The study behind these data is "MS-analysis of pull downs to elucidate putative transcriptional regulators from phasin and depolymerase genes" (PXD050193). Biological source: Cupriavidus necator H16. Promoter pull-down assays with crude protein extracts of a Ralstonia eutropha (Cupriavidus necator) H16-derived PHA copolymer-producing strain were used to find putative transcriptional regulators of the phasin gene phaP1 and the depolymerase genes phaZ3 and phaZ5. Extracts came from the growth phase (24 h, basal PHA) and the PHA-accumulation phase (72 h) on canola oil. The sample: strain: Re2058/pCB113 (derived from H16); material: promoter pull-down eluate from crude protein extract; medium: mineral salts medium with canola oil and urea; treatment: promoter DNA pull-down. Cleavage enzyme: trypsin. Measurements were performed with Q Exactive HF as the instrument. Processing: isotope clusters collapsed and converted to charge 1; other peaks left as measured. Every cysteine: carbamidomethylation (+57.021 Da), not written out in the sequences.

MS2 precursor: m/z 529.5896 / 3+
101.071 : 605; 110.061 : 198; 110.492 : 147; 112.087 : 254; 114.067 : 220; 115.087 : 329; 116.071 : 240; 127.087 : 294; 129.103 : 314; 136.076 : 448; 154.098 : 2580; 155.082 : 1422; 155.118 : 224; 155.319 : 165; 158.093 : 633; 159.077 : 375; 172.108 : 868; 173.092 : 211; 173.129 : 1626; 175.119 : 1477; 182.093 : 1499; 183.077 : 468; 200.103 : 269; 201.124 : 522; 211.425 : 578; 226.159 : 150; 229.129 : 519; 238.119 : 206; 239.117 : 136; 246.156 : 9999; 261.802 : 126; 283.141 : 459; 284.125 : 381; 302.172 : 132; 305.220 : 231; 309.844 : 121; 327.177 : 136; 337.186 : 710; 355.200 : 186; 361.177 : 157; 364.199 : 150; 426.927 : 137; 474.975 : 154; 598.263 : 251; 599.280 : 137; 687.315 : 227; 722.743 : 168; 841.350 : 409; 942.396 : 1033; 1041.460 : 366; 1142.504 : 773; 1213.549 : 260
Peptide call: QATVTGADRYYDAR
Match confidence: 90%
Modifications: none
Calculated mass: 1585.7485 Da
Explained intensity: 67%
Cleavages seen: 4 of 13
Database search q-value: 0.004
From protein: Hypothetical membrane associated protein (H16_A2637, Q0K8F2)
Residues: 96-109
Protein's organism: Cupriavidus necator
Residues the ladder does not order: Q1-A2, T3-R9, Y10-D12
Assigned peaks:
175.12,y1
246.16,y2
687.32,y5
200.10,b2
158.09,y1-NH3
229.13,y2-NH3
182.09,b2-H2O
183.08,b2-NH3
283.14,b3-H2O
284.13,b3-NH3
101.07,a1
172.11,a2
155.08,internal AT-H2O
159.08,internal TG
173.09,internal AT
173.13,internal TV-CO
201.12,internal TV
302.17,internal TVT
598.26,internal DRYY
112.09,R-NH3 immonium
136.08,Y immonium